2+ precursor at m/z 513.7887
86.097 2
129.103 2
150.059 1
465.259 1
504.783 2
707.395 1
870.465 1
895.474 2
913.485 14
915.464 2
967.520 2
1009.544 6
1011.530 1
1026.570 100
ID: RPRAPETSL, 0.90
PTMs: none
Intensity explained: 79%
Bonds covered: 3 of 8
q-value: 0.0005
Neutral mass: 1025.563 Da
Order not fixed by the main ion series: P2-E6, T7-S8
Peak labels: parent 1026.570; b8 895.474; parent-H2O++ 504.783; imm(L/I) 86.097; b6 707.395; y8 870.465

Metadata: The sample was taken from Homo sapiens. Recorded for this sample: material: lung tumor tissue; clinical group: non-small cell lung carcinoma; extract: MHC class I immunoprecipitation (W6/32), eluted peptides. No protease step here; the peptides were measured undigested. Recorded on orbitrap.